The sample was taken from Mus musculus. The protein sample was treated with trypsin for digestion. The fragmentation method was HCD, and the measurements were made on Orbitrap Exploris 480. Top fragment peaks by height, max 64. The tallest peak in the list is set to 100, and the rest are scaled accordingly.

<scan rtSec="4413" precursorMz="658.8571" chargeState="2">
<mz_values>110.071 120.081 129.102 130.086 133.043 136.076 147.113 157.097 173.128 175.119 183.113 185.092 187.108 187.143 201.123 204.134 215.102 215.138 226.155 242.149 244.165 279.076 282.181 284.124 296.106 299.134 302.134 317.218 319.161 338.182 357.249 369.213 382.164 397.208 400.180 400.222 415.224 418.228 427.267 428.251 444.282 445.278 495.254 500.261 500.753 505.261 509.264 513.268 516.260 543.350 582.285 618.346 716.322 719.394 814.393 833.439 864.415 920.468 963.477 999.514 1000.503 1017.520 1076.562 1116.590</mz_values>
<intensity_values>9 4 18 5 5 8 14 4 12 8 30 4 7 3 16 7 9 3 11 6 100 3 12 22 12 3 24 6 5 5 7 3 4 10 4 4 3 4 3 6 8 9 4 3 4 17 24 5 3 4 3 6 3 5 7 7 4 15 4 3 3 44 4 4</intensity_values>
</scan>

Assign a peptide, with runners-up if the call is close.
{"VTVPSNTISVN[+0.9840]GK": "near certain"}

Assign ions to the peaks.
147.113: y1 +K, 204.134: y2 +G, 319.161: y3 +N[+0.9840], 418.228: y4 +V, 505.261: y5 +S, 618.346: y6 +I, 719.394: y7 +T, 833.439: y8 +N, 920.468: y9 +S, 1017.520: y10 +P, 509.264: y10 2+, 1116.590: y11 +V, 201.123: b2 +VT, 129.102: y1-H2O, 130.086: y1-NH3, 187.108: y2-NH3, 302.134: y3-NH3, 400.222: y4-H2O, 999.514: y10-H2O, 1000.503: y10-NH3, 500.261: y10-H2O 2+, 500.753: y10-NH3 2+, 183.113: b2-H2O, 282.181: b3-H2O, 173.128: a2, 157.097: internal PS-CO, 185.092: internal PS, 187.143: internal TI-CO, 215.102: internal VN[+0.9840], 215.138: internal TI, 299.134: internal PSN, 400.180: internal PSNT, 513.268: internal PSNTI

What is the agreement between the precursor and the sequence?
theoretical_mz=658.8564; error=+1.0 ppm.

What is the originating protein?
Cordon-bleu protein-like 1 (Cobll1, Q3UMF0), residues 1246 to 1258.

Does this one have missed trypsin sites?
No.

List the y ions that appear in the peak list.
y1, y2, y3, y4, y5, y6, y7, y8, y9, y10 and y11.